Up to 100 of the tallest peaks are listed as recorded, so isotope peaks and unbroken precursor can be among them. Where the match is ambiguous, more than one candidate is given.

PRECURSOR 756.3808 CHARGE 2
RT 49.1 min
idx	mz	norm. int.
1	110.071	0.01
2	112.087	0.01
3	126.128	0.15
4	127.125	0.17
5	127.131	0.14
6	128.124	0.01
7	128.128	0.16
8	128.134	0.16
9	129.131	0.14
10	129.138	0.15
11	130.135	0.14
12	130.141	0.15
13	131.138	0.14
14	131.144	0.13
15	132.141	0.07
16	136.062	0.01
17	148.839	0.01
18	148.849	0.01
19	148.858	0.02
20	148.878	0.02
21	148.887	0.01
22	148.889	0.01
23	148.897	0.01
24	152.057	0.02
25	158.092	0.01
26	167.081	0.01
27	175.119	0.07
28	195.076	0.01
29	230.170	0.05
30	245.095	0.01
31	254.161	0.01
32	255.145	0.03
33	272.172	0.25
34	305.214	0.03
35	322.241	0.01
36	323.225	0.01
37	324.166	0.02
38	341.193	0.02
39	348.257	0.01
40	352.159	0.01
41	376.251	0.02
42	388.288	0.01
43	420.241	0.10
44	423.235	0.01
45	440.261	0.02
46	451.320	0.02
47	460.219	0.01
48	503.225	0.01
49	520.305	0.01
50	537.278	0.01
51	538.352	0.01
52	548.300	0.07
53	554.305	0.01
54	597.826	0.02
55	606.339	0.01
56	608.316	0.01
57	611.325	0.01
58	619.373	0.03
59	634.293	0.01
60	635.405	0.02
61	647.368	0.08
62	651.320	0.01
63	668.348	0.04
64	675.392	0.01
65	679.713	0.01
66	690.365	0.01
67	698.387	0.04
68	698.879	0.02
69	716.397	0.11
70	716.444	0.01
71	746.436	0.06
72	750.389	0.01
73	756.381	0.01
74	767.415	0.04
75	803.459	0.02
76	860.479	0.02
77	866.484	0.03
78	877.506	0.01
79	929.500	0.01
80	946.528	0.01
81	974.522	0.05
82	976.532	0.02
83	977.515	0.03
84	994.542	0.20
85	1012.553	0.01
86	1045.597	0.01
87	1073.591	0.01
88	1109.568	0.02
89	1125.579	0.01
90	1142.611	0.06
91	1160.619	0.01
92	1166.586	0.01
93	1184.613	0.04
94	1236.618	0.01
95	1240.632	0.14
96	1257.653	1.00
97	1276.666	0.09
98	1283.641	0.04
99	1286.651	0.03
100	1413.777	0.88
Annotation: 175.119 y1, 272.172 y2, 420.241 b1, 548.300 b2, 647.368 b3, 746.436 b4, 803.459 b5, 860.479 b6, 974.522 b7, 1073.591 b8, 158.092 y1-NH3, 254.161 y2-H2O, 255.145 y2-NH3, 341.193 y3-H3PO4, 440.261 y4-H3PO4, 554.305 y5-H3PO4, 611.325 y6-H3PO4, 668.348 y7-H3PO4, 767.415 y8-H3PO4, 866.484 y9-H3PO4, 994.542 y10-H3PO4, 1142.611 b9-H3PO4, 520.305 a2, 619.373 a3, 946.528 a7, 1045.597 a8, 756.381 prec++, 112.087 Imm-R-NH3, 305.214 whole tag, 126.128 reporter ion, 127.125 reporter ion, 127.131 reporter ion, 128.124 reporter ion, 128.128 reporter ion, 128.134 reporter ion, 129.131 reporter ion, 129.138 reporter ion, 130.135 reporter ion, 130.141 reporter ion, 131.138 reporter ion, 131.144 reporter ion, 132.141 reporter ion
Interpretation: [TMTpro]-DQVVGGNVS[Phospho]PR
Certainty: secure, 99%
PTMs: a TMTpro tag on the N-terminus and phosphorylation on S9
Molecular formula: C54[13C]7H104N17[15N]2O23P
Monoisotopic mass: 1510.7466 Da
Matched intensity: 50%
Bonds covered: 10 of 10
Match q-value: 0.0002
Source protein: Zinc finger protein 318 (Znf318, Q99PP2)
Neutral mass: 1510.747 Da
Residues the ladder does not order: none

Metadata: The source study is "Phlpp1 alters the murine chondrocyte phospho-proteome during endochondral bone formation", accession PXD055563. The sample was prepared from Mus musculus. Peptides were generated by digestion with trypsin. Source instrument: Orbitrap Fusion Lumos.